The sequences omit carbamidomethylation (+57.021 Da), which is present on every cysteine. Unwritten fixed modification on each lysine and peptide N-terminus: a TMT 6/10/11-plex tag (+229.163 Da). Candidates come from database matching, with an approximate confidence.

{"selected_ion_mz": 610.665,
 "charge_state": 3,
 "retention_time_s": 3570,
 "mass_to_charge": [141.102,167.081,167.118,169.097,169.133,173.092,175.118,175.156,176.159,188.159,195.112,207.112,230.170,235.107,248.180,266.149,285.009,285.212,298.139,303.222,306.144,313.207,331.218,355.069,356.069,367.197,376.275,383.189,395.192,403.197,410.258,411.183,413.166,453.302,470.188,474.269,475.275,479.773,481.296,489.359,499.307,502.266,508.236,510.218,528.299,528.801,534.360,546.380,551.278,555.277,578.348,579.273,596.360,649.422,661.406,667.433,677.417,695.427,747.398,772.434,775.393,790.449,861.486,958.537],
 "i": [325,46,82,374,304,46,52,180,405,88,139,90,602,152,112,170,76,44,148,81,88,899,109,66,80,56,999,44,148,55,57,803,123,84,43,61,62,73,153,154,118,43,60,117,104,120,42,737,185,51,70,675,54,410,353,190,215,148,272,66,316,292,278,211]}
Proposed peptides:
1. T(ph)PAPVPPAEDGIK	0.99
PTMs: phosphorylation on T1
Molecular formula: C74[13C]8H135N16[15N]2O26P
Calculated monoisotopic mass: 1828.9742 Da
Bond coverage: 11 of 12
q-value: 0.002
From protein: Chromodomain-helicase-DNA-binding protein 4 (CHD4, Q14839)
Residues: 1553-1565
Measured neutral mass: 1828.973 Da
Specificity: one end was not made by the enzyme
Residues the ladder does not order: P4-V5
Peak identities: 376.275 is y1 +K, 489.359 is y2 +I, 546.380 is y3 +G, 661.406 is y4 +D, 790.449 is y5 +E, 861.486 is y6 +A, 958.537 is y7 +P, 479.773 is y7^2, 528.299 is y8^2 +P, 411.183 is b1 +T(ph), 508.236 is b2 +P, 579.273 is b3 +A, 775.393 is b5 +PV, 772.434 is y5-H2O, 410.258 is b2-H3PO4, 481.296 is b3-H3PO4, 578.348 is b4-H3PO4, 677.417 is b5-H3PO4, 383.189 is a1, 551.278 is a3, 747.398 is a5, 141.102 is PA-CO internal, 167.118 is PP-CO internal, 169.097 is PA internal, 195.112 is PP internal, 266.149 is PAP internal, 298.139 is PAE internal, 395.192 is PPAE internal, 413.166 is PAED internal, 470.188 is PAEDG internal, 510.218 is PPAED internal, 230.170 is tag ion, 528.801 is y8^2+i

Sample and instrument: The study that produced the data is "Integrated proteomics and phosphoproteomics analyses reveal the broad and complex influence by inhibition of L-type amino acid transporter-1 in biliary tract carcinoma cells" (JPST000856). Sample origin: Homo sapiens. Conditions of this sample: strain: KKU-213; material: biliary tract cancer cells; extract: IMAC phosphopeptide enrichment. Proteins were cut into peptides with trypsin. Instrument used: Q Exactive.